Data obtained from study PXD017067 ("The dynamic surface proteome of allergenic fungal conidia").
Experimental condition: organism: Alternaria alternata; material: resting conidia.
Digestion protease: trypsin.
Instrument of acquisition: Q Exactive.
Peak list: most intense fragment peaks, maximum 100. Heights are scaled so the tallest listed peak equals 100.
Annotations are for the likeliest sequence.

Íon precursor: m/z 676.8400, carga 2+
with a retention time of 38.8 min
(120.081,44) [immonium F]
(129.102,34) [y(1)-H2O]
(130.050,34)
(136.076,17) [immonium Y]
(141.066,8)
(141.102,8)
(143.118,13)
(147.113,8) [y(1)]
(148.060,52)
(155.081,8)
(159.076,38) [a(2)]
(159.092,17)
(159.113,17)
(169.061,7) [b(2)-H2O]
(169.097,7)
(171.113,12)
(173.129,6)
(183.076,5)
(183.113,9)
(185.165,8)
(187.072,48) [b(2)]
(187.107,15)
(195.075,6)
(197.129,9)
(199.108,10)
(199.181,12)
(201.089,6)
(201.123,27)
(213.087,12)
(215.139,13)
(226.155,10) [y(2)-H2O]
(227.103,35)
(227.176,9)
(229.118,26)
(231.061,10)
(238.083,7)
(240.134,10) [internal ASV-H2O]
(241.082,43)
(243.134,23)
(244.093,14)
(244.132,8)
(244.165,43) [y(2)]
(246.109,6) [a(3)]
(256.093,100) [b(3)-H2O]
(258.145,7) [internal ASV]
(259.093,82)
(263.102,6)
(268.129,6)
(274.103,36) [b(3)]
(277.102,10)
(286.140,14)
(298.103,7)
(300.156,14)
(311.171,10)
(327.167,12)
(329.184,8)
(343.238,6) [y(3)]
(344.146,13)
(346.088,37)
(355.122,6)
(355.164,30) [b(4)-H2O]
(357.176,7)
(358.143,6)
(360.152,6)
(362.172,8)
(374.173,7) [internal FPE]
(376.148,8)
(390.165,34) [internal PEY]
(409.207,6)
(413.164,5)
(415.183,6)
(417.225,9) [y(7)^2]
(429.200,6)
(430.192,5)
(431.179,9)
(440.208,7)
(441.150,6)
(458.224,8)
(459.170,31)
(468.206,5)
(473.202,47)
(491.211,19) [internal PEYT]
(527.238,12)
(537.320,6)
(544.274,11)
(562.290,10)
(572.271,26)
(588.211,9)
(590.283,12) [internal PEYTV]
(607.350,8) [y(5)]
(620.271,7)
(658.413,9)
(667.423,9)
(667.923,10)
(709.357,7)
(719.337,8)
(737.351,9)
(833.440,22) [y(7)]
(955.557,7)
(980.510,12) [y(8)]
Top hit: DASVFPEYTVPK
Assignment confidence: 0.99
Calculated mass: 1351.6660 Da | Matched intensity: 36% | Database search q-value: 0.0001 | From protein: 40S ribosomal protein S26 (AA0117_g938, A0A177DZ19) | Location: 55-66 | Observed mass: 1351.665 Da